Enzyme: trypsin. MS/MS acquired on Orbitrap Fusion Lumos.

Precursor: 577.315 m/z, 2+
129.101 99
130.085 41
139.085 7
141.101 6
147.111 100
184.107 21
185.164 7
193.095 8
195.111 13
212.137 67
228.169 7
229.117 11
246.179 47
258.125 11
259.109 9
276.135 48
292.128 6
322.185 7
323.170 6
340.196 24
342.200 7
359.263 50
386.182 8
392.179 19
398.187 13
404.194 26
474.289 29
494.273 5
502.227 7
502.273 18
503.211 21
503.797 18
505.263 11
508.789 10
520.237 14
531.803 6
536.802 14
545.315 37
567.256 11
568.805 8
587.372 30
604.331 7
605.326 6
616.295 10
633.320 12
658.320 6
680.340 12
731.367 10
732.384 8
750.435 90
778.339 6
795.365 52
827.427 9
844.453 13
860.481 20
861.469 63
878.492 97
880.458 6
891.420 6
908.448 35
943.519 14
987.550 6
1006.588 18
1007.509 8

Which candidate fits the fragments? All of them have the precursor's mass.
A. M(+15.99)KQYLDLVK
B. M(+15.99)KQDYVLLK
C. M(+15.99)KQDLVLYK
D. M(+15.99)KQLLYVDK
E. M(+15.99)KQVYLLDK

A, sequence M(+15.99)KQYLDLVK. Matching b and y ions: 17 for A, 8 for B, 10 for C, 8 for D and 8 for E.

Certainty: 0.99
Peak annotations: 147.111 [y1], 246.179 [y2], 359.263 [y3], 474.289 [y4], 587.372 [y5], 750.435 [y6], 878.492 [y7], 1006.588 [y8], 503.797 [y8^2+], 276.135 [b2], 404.194 [b3], 567.256 [b4], 680.340 [b5], 795.365 [b6], 398.187 [b6^2+], 908.448 [b7], 1007.509 [b8], 129.101 [y1-H2O], 130.085 [y1-NH3], 228.169 [y2-H2O], 860.481 [y7-H2O], 861.469 [y7-NH3], 212.137 [b2-CH4SO], 258.125 [b2-H2O], 259.109 [b2-NH3], 340.196 [b3-CH4SO], 386.182 [b3-H2O], 731.367 [b6-CH4SO], 778.339 [b6-NH3], 844.453 [b7-CH4SO], 891.420 [b7-NH3], 943.519 [b8-CH4SO], 880.458 [a7], 545.315 [precursor-CH4SO^2+], 568.805 [precursor-NH3^2+], 229.117 [int(LD)], 292.128 [int(QY)], 342.200 [int(LDL)], 392.179 [int(YLD)], 505.263 [int(YLDL)], 520.237 [int(QYLD)]